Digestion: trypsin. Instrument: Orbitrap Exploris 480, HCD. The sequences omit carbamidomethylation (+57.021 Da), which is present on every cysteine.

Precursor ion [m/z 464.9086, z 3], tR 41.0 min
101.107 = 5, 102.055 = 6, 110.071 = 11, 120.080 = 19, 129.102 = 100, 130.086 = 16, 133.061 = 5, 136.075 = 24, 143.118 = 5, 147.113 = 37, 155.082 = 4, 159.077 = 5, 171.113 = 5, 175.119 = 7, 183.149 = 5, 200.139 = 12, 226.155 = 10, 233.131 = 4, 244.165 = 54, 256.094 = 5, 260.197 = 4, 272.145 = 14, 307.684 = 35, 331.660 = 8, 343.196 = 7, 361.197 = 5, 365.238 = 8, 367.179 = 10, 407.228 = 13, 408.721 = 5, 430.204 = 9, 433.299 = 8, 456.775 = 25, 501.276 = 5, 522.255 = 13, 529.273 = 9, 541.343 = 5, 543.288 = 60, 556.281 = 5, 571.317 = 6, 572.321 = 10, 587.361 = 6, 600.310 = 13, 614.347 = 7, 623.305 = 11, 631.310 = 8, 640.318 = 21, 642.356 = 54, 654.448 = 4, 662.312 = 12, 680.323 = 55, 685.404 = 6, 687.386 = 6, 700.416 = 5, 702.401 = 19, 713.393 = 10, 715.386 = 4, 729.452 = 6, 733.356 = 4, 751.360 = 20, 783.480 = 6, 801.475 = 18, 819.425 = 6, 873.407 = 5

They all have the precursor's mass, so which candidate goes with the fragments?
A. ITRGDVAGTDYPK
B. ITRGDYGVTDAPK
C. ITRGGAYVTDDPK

Answer A: ITRGDVAGTDYPK.

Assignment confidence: very high
Interpreted peaks:
| m/z | ion |
|---|---|
| 147.113 | y1 |
| 244.165 | y2 |
| 407.228 | y3 |
| 522.255 | y4 |
| 623.305 | y5 |
| 680.323 | y6 |
| 751.360 | y7 |
| 640.318 | y12++ |
| 543.288 | b5 |
| 272.145 | b5++ |
| 642.356 | b6 |
| 713.393 | b7 |
| 129.102 | y1-H2O |
| 130.086 | y1-NH3 |
| 226.155 | y2-H2O |
| 662.312 | y6-H2O |
| 331.660 | y6-H2O++ |
| 733.356 | y7-H2O |
| 367.179 | y7-H2O++ |
| 631.310 | y12-H2O++ |
| 143.118 | internal VA-CO |
| 159.077 | internal GT |
| 171.113 | internal VA |
| 430.204 | internal TRGD |
| 101.107 | Imm-K |
| 136.075 | Imm-Y |